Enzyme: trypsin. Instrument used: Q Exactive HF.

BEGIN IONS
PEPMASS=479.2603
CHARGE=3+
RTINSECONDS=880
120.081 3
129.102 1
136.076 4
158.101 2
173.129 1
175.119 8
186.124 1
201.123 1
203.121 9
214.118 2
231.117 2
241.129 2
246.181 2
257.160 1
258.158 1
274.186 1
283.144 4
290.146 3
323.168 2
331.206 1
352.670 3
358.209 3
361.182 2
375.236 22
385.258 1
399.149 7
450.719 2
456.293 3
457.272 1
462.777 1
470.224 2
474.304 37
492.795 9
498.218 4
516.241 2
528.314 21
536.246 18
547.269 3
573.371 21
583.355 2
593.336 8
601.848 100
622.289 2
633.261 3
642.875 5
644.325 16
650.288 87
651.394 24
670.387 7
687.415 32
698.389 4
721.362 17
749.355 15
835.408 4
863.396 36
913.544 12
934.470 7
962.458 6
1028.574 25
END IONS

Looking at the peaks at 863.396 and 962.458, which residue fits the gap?
The match is valine (V): gap 99.062, residue mass 99.068.

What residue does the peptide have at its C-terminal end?
Arginine (R).

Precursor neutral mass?
(m/z − 1.00728) × 3 = 1434.759 Da.

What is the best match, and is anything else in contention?
TRYDNVNVVTVR
Probability: 0.99

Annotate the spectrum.
175.119 → y1+
274.186 → y2+
375.236 → y3+
474.304 → y4+
573.371 → y5+
687.415 → y6+
258.158 → b2+
536.246 → b4+
650.288 → b5+
749.355 → b6+
863.396 → b7+
962.458 → b8+
257.160 → y2-NH3+
358.209 → y3-NH3+
456.293 → y4-H2O+
457.272 → y4-NH3+
670.387 → y6-NH3+
241.129 → b2-NH3+
633.261 → b5-NH3+
721.362 → a6+
835.408 → a7+
934.470 → a8+
173.129 → internal VT-CO
186.124 → internal NV-CO
201.123 → internal VT
214.118 → internal NV
136.076 → Imm-Y

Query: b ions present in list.
b2, b4, b5, b6, b7 and b8.

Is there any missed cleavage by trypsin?
1 in total, after R2.

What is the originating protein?
Isopropylmalate dehydrogenase-like domain-containing protein (PPAR00522_LOCUS17778, A0A7S0VFD1, Polytomella parva), residues 132 to 143.